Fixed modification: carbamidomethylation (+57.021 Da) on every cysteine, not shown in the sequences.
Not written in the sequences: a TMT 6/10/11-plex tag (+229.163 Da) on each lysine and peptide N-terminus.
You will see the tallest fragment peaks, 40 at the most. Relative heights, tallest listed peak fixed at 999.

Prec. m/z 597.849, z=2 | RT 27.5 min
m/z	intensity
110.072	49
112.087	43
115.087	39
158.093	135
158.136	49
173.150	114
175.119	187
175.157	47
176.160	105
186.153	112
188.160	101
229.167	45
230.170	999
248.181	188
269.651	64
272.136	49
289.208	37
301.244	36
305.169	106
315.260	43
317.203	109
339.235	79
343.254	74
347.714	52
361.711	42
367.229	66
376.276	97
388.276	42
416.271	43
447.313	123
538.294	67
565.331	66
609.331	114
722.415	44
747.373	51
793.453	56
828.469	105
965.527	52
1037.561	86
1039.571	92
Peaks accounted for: 175.12 is y1, 828.47 is y9, 367.23 is b1, 538.29 is b3, 609.33 is b4, 722.42 is b5, 361.71 is b5^2, 793.45 is b6, 158.09 is y1-NH3, 272.14 is y3-NH3, 339.24 is a1, 110.07 is immonium H, 112.09 is immonium R-NH3, 230.17 is tag ion
First choice: HGNAIALGGR
Estimated confidence: confident, 99%
Theoretical neutral mass: 1193.6832 Da; Bond coverage: 6 of 9; Protein match: Acetyl-CoA carboxylase (EHUX00137_LOCUS42096, A0A7S3X210); Location: 349-358

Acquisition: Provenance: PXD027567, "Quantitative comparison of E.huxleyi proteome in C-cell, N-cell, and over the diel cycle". Species of origin: Emiliania huxleyi. Digestion was done with trypsin. Which instrument and fragmentation? Q Exactive HF and HCD.